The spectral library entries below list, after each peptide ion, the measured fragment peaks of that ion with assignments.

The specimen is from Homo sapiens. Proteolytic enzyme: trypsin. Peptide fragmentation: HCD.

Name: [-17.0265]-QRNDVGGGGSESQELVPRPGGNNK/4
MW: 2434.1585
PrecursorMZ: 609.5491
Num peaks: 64
102.055 6 imm. E
110.072 6
116.071 17
129.102 9 y1-H2O
147.113 3 y1
159.077 9
176.020 4
178.054 17
187.042 34
199.071 10 SE-H2O internal
211.798 4
211.803 14
211.809 65
211.818 4
211.823 4
211.827 5
211.831 3
211.835 4
211.839 3
217.082 4 SE internal
221.085 5
239.095 16
284.645 18
299.062 19
327.155 4 b6++
355.069 100
355.665 10 b7++
358.161 4
371.101 4
371.156 3
373.080 15
398.076 5
415.036 6
420.227 25 y8++
497.210 28 b4
511.718 4 b11-H2O++
526.305 6 y10++
526.806 14
527.919 3
590.826 17 y11++
596.279 34 b5
602.955 3
645.850 4 y12-H2O++
646.341 5 y12-NH3++
653.300 19 b6
654.854 9 y12++
698.371 22 y13++
710.321 19 b7
720.731 4
747.400 9
753.888 4 y14-H2O++
762.893 17 y14++
767.343 12 b8
806.408 3 y15++
806.910 3 y15++ M+1
824.365 30 b9
834.918 5 y16++
839.448 37 y8
849.353 3
893.384 3 b10-H2O
911.394 10 b10
920.451 5 y19++
938.514 9 y9
1040.437 11 b11
Certainty: 0.99

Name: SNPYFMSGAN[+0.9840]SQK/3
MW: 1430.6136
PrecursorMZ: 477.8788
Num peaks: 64
115.051 18
120.081 24 imm. F
129.066 7 GA internal
129.102 17 y1-H2O
130.086 7 y1-NH3
136.076 15 imm. Y
145.061 14 SG internal
147.113 13 y1
157.061 33
167.045 14
175.071 7 N[+0.9840]S-CO internal
185.056 30 b2-NH3
202.082 58 b2
203.066 7 N[+0.9840]S internal
216.098 8 SQ internal
233.128 80 PY-CO internal
241.134 19
244.166 9
258.162 38
261.123 62 PY internal
275.171 9 y2
283.144 7
286.155 10
313.116 9
335.693 6
357.680 8
362.203 47 y3
374.215 7
408.192 34 PYF internal
427.219 8
434.205 9 a4
442.199 7
444.188 8 b4-H2O
445.171 11 b4-NH3
459.223 7 y4-H2O
460.199 9 y4-NH3
462.198 16 b4
475.287 7
476.244 6
503.258 9
542.304 8
548.268 35 y5
574.230 27
581.272 6 a5
591.256 15 b5-H2O
592.242 30 b5-NH3
604.307 9
605.289 78 y6
607.366 9
609.266 32 b5
610.262 19
617.298 12
670.377 62
674.312 15 y7-H2O
691.335 14
692.322 100 y7
714.354 16
720.438 10
723.281 7 b6-NH3
740.302 8 b6
805.349 9 y8-H2O
823.365 16 y8
952.421 17 y9-H2O
970.428 21 y9
Certainty: 0.99

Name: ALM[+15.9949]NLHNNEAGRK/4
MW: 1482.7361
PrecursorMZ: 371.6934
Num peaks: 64
110.072 36 imm. H
112.249 3
129.103 4 y1-H2O
147.113 3 y1
150.963 3
157.134 92 a2
165.126 3
166.062 5
175.121 4
180.103 33
185.130 19 b2
197.130 6
198.089 8
200.140 6
215.115 5
216.141 22 y4++
217.066 4
226.155 4
231.305 4
232.141 36
251.151 5 LH internal
252.111 5 HN internal
262.088 11 M[+15.9949]N internal
271.656 5 y5-H2O++
285.011 74
285.230 4
302.049 9
303.180 48
350.552 4
355.072 100
360.237 38 y3
375.171 9 LM[+15.9949]N internal
386.188 6 y7-NH3++
395.206 7
401.197 9
406.875 25
428.206 10
431.274 75 y4
432.223 8
433.880 11 y11+++
434.216 18
445.717 6
450.243 7
450.580 10
454.724 10 y8-NH3++
463.237 48 y8++
512.758 7
519.778 8 y9++
520.281 12
560.312 22 y5
561.323 9
568.290 10 y10-NH3++
576.797 36 y10++
581.790 6
582.292 10
582.786 6
618.318 10 y11-CH4SO++
618.821 21
650.314 24 y11++
660.297 7
674.366 20 y6
686.926 6
788.405 30 y7
869.352 6
Certainty: 0.99